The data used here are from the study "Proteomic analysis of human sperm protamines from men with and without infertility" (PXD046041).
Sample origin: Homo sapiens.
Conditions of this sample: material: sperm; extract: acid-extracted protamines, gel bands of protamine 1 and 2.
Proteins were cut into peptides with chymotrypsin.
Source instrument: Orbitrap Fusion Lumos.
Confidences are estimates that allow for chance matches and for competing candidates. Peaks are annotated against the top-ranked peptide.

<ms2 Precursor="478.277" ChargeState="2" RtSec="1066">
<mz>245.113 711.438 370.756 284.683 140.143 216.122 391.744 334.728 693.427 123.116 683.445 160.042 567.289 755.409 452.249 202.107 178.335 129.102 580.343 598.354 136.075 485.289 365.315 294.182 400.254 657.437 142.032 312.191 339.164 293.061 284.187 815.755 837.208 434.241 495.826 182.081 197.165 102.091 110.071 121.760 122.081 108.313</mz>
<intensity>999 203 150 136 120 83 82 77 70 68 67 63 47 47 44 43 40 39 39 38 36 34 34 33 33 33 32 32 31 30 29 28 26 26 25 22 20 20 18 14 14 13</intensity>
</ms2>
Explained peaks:
mz,ion
245.113,y2
400.254,b4
598.354,b6
711.438,b7
312.191,b3-NH3
580.343,b6-H2O
693.427,b7-H2O
683.445,a7
Likeliest peptide: KLSAPTIPE [0.75]; none of these [0.25]